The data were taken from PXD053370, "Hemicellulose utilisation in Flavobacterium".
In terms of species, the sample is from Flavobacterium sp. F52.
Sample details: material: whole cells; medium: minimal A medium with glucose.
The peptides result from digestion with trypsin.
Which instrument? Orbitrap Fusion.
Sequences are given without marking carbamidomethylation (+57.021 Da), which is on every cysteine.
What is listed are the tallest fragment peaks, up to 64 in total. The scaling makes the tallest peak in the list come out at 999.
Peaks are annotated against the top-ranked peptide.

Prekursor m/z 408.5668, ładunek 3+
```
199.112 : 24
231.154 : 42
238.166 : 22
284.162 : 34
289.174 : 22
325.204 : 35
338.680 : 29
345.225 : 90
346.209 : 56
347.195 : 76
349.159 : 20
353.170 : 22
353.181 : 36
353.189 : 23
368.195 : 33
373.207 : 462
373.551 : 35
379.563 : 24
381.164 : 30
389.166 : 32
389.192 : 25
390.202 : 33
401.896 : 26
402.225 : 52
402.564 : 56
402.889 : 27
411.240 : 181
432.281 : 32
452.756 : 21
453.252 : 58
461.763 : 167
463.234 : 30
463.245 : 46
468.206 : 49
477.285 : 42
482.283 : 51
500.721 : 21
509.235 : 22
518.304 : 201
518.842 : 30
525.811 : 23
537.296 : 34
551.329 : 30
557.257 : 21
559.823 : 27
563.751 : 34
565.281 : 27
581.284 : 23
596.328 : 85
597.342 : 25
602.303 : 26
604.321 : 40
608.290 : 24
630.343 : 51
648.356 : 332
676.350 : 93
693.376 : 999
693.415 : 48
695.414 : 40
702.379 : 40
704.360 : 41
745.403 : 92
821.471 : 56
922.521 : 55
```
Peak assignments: 693.38 (y6), 518.30 (y9++), 411.24 (y7++), 461.76 (y8++), 676.35 (y6-NH3), 345.23 (y3), 596.33 (y5), 347.20 (y6++), 453.25 (y8-NH3++), 402.56 (p-H2O+++), 821.47 (y7), 922.52 (y8), 482.28 (y4), 284.16 (b3-H2O), 338.68 (y6-NH3++), 402.89 (p-NH3+++), 559.82 (y10-H2O++), 452.76 (y8-H2O++), 349.16 (int PNH)
Proposed peptide: STLTKPNHIGR
Confidence: high
Next best: none close
Precursor error: +0.3 ppm; Order not fixed by the main ion series: S1-T2, I9-R11